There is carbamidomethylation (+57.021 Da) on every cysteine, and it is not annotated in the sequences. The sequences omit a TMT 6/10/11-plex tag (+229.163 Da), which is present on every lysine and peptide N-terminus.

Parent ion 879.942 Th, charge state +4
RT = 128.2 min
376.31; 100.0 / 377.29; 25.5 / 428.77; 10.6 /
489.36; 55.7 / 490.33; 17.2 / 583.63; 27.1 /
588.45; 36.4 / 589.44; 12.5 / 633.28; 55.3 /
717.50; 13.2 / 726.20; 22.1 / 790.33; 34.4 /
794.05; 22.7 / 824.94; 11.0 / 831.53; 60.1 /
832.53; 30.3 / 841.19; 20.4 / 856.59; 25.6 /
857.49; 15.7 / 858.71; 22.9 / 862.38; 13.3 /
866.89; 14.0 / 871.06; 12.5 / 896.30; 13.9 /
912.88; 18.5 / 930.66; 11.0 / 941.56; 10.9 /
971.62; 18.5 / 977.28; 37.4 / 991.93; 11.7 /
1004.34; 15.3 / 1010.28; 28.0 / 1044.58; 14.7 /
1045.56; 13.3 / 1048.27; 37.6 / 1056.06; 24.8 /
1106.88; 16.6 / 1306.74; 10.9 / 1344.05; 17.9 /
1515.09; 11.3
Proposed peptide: LN[Deamidated]DHFPLVVWQTGSGTQTNM[Oxidation]NVNEVISNR
Estimated confidence: 0.80
Lower-ranked matches: LNDHFPLVVWQ[Deamidated]TGSGTQTNM[Oxidation]NVNEVISNR, 0.10
Same sequence; the site is what is uncertain.
Protein match: Fumarate hydratase, mitochondrial (Fh, P97807)
Residues: 129-157
Measured neutral mass: 3515.739 Da
Peak labels (best match): 376.31 is y3, 489.36 is y4, 588.45 is y5, 717.50 is y6, 831.53 is y7, 930.66 is y8, 1044.58 is y9, 633.28 is b9++, 790.33 is b11++, 841.19 is b12++, 912.88 is b14++, 941.56 is b15++, 991.93 is b16++, 1056.06 is b17++, 1106.88 is b18++, 1344.05 is b22++, 1515.09 is b25++, 377.29 is y3 M+1, 490.33 is y4 M+1, 589.44 is y5 M+1, 832.53 is y7 M+1

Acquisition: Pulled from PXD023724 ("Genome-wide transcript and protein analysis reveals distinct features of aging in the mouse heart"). Sample organism: Mus musculus. Experimental condition: strain: Diversity Outbred; material: heart; mixed in run: 10 mice of ages 6, 12 and 18 months, both sexes. Protease for the digest: trypsin. Fragmentation was carried out by CID, with Orbitrap Fusion as the instrument. Fragment masses are of low resolution, good to about 0.5 m/z.